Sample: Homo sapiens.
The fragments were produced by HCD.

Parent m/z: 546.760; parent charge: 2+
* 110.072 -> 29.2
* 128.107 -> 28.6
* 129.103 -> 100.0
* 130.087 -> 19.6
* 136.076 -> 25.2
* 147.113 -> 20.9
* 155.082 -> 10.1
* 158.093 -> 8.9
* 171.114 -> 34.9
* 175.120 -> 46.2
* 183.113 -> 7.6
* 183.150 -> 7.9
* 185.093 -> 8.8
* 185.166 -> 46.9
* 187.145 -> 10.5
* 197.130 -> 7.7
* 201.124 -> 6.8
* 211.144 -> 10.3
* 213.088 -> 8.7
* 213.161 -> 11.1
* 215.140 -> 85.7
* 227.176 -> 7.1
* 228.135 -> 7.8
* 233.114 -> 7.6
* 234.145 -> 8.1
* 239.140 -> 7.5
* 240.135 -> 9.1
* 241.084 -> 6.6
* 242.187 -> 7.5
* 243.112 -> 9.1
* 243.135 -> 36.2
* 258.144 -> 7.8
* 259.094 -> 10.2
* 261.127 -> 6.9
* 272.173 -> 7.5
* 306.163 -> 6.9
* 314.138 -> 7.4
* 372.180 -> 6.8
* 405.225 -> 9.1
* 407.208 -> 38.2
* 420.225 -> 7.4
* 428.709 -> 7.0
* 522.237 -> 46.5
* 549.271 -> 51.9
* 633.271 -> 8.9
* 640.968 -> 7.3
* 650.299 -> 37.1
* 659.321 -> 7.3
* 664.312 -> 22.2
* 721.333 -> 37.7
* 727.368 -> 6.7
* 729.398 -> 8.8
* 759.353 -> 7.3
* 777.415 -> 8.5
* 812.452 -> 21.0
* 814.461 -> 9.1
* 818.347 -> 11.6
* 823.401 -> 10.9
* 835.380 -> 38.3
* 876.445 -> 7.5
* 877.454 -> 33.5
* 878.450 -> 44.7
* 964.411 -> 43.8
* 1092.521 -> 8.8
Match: KENAQDTMR
Est. probability: 0.99
Modifications: none
Chemical formula: C42H73N15O17S
Theoretical neutral mass: 1091.5030 Da
Intensity explained: 28%
Taxon: Homo sapiens
Neutral mass: 1091.505 Da
Annotation:
* 110.072 -> 29.2 <n/a>
* 128.107 -> 28.6 <n/a>
* 129.103 -> 100.0 <n/a>
* 130.087 -> 19.6 <n/a>
* 136.076 -> 25.2 <n/a>
* 147.113 -> 20.9 <n/a>
* 155.082 -> 10.1 <n/a>
* 158.093 -> 8.9 <y1-NH3>
* 171.114 -> 34.9 <n/a>
* 175.120 -> 46.2 <y1>
* 183.113 -> 7.6 <n/a>
* 183.150 -> 7.9 <n/a>
* 185.093 -> 8.8 <n/a>
* 185.166 -> 46.9 <n/a>
* 187.145 -> 10.5 <n/a>
* 197.130 -> 7.7 <n/a>
* 201.124 -> 6.8 <n/a>
* 211.144 -> 10.3 <n/a>
* 213.088 -> 8.7 <n/a>
* 213.161 -> 11.1 <n/a>
* 215.140 -> 85.7 <n/a>
* 227.176 -> 7.1 <n/a>
* 228.135 -> 7.8 <n/a>
* 233.114 -> 7.6 <n/a>
* 234.145 -> 8.1 <n/a>
* 239.140 -> 7.5 <n/a>
* 240.135 -> 9.1 <b2-H2O>
* 241.084 -> 6.6 <n/a>
* 242.187 -> 7.5 <n/a>
* 243.112 -> 9.1 <n/a>
* 243.135 -> 36.2 <n/a>
* 258.144 -> 7.8 <b2>
* 259.094 -> 10.2 <n/a>
* 261.127 -> 6.9 <n/a>
* 272.173 -> 7.5 <n/a>
* 306.163 -> 6.9 <y2>
* 314.138 -> 7.4 <n/a>
* 372.180 -> 6.8 <n/a>
* 405.225 -> 9.1 <n/a>
* 407.208 -> 38.2 <y3>
* 420.225 -> 7.4 <n/a>
* 428.709 -> 7.0 <n/a>
* 522.237 -> 46.5 <y4>
* 549.271 -> 51.9 <n/a>
* 633.271 -> 8.9 <y5-NH3>
* 640.968 -> 7.3 <n/a>
* 650.299 -> 37.1 <y5>
* 659.321 -> 7.3 <n/a>
* 664.312 -> 22.2 <n/a>
* 721.333 -> 37.7 <y6>
* 727.368 -> 6.7 <n/a>
* 729.398 -> 8.8 <n/a>
* 759.353 -> 7.3 <n/a>
* 777.415 -> 8.5 <n/a>
* 812.452 -> 21.0 <n/a>
* 814.461 -> 9.1 <n/a>
* 818.347 -> 11.6 <y7-NH3>
* 823.401 -> 10.9 <n/a>
* 835.380 -> 38.3 <y7>
* 876.445 -> 7.5 <n/a>
* 877.454 -> 33.5 <n/a>
* 878.450 -> 44.7 <n/a>
* 964.411 -> 43.8 <y8>
* 1092.521 -> 8.8 <p>